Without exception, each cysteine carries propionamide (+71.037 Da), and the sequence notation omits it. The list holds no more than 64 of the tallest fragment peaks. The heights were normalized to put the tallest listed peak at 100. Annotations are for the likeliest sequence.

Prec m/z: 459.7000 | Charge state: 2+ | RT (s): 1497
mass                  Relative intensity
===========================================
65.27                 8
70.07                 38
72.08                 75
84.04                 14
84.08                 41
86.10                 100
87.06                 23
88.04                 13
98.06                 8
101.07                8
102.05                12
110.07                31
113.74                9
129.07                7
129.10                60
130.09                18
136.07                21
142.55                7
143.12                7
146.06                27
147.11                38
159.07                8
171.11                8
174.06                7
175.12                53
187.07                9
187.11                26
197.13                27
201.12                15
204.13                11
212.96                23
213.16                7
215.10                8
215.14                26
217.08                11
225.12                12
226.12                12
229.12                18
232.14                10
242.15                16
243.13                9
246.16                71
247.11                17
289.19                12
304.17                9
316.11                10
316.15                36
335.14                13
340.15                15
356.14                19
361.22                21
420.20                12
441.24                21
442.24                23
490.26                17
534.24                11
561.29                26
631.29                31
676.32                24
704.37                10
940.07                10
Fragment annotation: 175.12: y1 +R, 246.16: y2 +A, 420.20: y3 +C, 534.24: y4 +N, 631.29: y5 +P, 316.15: y5^2, 174.06: b1 +[+42.0106]-M, 146.06: a1, 70.07: imm. P, 87.06: imm. N
Best hit: [+42.0106]-MNPNCAR
Probability correct: 99%
Also possible: -
Molecular formula: C35H59N13O12S2 | Monoisotopic mass: 917.3848 Da | Precursor error: +0.8 ppm | Explained intensity: 24% | Bonds covered: 6 of 6 | Protein: LIM and SH3 domain protein 1 (LASP1, Q3B7M5) | Species: Bos taurus | Residues the ladder does not order: none

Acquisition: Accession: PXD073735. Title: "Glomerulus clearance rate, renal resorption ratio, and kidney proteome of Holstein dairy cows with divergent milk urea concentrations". Sample: Bos taurus. Experimental condition: strain: German Holstein; material: kidney cortex and medulla; medium: total mixed ration, 15% crude protein. The protein sample was treated with trypsin for digestion. Measurements were performed with Q Exactive HF as the instrument.